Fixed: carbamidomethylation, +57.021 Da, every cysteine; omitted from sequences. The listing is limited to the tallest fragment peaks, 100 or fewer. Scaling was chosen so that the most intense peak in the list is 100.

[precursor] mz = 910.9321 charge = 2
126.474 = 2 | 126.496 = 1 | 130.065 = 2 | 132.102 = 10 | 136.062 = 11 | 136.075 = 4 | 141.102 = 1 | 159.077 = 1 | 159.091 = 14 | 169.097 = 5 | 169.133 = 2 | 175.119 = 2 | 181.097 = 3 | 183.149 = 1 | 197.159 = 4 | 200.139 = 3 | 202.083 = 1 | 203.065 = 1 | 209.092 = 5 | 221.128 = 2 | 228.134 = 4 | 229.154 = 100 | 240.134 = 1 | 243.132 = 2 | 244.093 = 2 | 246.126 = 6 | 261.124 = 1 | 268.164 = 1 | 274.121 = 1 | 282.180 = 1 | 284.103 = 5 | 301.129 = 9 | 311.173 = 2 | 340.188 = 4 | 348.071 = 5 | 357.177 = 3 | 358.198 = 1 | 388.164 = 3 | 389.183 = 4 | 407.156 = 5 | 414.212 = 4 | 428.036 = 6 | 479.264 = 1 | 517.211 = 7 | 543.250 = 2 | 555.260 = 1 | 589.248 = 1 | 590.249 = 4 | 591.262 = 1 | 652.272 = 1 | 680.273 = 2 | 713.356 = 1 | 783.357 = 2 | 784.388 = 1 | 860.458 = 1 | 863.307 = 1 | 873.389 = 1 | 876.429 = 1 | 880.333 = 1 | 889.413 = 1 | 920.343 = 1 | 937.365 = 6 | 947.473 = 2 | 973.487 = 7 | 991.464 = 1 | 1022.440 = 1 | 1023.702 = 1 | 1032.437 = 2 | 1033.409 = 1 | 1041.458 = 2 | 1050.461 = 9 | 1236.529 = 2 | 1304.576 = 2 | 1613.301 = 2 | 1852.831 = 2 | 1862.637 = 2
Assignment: CINEYAEGIWNIEPL
Confidence: confident, 99%
Mods: only the fixed ones
Theoretical neutral mass: 1819.8451 Da
Error: +2.5 ppm
Explained intensity: 65%
Bond coverage: 11 of 14
Protein's organism: Sordaria macrospora
Specificity: one end was not made by the enzyme
Annotated peaks: y1 +L at 132.10, y2 +P at 229.15, y3 +E at 358.20, b2 +CI at 274.12, b3 +N at 388.16, b4 +E at 517.21, b5 +Y at 680.27, b7 +AE at 880.33, b8 +G at 937.37, b9 +I at 1050.46, b10 +W at 1236.53, y3-H2O at 340.19, b7-NH3 at 863.31, b8-NH3 at 920.34, b9-H2O at 1032.44, b9-NH3 at 1033.41, a2 at 246.13, a5 at 652.27, internal IN-CO at 200.14, internal IN at 228.13, internal IE at 243.13, internal NE at 244.09, internal WN at 301.13, internal INE at 357.18, internal NEY at 407.16, internal IWN at 414.21, imm. Y at 136.08, imm. W at 159.09

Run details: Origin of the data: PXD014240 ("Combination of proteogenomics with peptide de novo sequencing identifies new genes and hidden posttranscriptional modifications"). Sample origin: Sordaria macrospora. Recorded for this sample: strain: R19027 (wild type); genotype: wild type; genome: PRJNA391581; material: mycelium; time: 7 days; medium: BMM liquid medium; method: trypsin digestion, pH 8. Protein cleavage by trypsin.